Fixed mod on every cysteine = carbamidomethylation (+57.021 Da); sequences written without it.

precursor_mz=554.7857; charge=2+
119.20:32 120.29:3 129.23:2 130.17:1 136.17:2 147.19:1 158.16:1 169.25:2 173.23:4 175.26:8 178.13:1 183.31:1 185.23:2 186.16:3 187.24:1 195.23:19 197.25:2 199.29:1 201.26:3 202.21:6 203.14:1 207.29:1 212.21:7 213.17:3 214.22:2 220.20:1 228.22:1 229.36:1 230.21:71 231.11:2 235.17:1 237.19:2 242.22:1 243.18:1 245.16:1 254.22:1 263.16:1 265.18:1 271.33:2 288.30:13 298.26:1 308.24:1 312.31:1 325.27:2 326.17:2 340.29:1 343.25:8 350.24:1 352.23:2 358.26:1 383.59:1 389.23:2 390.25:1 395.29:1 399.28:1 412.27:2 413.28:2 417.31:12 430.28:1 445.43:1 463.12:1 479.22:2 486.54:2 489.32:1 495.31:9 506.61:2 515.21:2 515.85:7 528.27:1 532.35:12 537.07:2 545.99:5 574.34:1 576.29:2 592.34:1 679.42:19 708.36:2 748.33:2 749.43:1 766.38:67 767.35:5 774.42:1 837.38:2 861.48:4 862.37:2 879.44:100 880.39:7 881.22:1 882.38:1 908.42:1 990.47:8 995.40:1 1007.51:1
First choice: TQLSFDELR [0.99]
Chemical formula: C48H77N13O17 | Error: +0.7 ppm | Matched intensity: 68% | Backbone bonds with an ion: 7 of 8 | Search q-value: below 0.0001 | Precursor neutral mass: 1107.557 Da | Residues the ladder does not order: T1-Q2
Peak labels:
- y1, 175.26
- a2, 202.21
- b2-H2O, 212.21
- b2, 230.21
- y2, 288.30
- b3, 343.25
- y3, 417.31
- y8-H2O++, 495.31
- y4, 532.35
- prec-H2O++, 545.99
- y5, 679.42
- y6, 766.38
- y6 13C, 767.35
- y7-H2O, 861.48
- y7-H2O 13C, 862.37
- y7, 879.44
- y7 13C, 880.39
- y8-NH3, 990.47

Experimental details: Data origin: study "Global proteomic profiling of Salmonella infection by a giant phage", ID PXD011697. The sample is from Salmonella phage SPN3US. Conditions of this sample: material: cells; medium: M9CA medium with glucose. The protease here was trypsin. Instrument | Orbitrap Fusion Lumos. Low-resolution MS/MS; allow 0.5 m/z on fragment masses.